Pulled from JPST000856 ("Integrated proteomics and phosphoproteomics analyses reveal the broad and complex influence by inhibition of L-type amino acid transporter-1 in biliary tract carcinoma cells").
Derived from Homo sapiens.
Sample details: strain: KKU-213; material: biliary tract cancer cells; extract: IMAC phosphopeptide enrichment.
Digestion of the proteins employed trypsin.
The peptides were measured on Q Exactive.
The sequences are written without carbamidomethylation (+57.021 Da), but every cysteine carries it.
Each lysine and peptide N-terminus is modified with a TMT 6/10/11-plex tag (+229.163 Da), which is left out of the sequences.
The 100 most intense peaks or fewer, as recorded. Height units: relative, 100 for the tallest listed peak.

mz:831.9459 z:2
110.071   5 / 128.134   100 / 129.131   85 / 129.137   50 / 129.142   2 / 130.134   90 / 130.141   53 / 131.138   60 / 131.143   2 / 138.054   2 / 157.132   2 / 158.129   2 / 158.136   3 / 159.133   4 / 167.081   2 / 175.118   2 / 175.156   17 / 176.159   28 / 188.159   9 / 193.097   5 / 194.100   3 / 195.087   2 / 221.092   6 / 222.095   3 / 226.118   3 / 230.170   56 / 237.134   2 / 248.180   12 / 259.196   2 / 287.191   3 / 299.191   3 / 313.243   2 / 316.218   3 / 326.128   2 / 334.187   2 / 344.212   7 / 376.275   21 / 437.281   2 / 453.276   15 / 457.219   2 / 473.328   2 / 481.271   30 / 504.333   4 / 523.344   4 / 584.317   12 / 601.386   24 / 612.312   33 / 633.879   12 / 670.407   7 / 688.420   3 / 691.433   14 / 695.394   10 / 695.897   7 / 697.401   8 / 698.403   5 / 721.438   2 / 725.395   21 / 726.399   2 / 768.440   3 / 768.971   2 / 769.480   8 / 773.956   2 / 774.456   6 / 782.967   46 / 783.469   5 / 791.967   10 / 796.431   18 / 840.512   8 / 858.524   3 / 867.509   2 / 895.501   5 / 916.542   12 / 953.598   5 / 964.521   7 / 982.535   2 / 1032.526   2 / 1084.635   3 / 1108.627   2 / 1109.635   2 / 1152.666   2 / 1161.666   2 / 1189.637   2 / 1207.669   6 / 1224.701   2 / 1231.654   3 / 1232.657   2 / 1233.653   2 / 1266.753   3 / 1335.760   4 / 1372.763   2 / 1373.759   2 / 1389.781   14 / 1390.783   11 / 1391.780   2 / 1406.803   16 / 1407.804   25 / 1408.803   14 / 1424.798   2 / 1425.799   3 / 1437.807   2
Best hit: GGHMIAVS(+79.97)PQK
Reliability: 0.99
Also possible: none found
PTMs: phosphorylation on S8; Calculated mass: 1661.8730 Da; Precursor error: +2.5 ppm; Backbone bonds with an ion: 10 of 10; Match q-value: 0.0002; Protein's organism: Homo sapiens; Measured neutral mass: 1661.877 Da; Stretches of unproven order: none
Identified fragments:
376.275,y1 +K
504.333,y2 +Q
601.386,y3 +P
287.191,b1 +G
344.212,b2 +G
481.271,b3 +H
612.312,b4 +M
725.395,b5 +I
796.431,b6 +A
895.501,b7 +V
670.407,y4-H3PO4
769.480,y5-H3PO4
840.512,y6-H3PO4
953.598,y7-H3PO4
1084.635,y8-H3PO4
964.521,b8-H3PO4
1189.637,b10-H3PO4
259.196,a1
316.218,a2
453.276,a3
584.317,a4
697.401,a5
768.440,a6
867.509,a7
195.087,internal-GH
226.118,internal-PQ
326.128,internal-GHM
110.071,immonium H
230.170,whole tag
128.134,tag reporter
129.131,tag reporter
129.137,tag reporter
129.142,tag reporter
130.134,tag reporter
130.141,tag reporter
131.138,tag reporter
131.143,tag reporter
698.403,a5+i
726.399,b5+i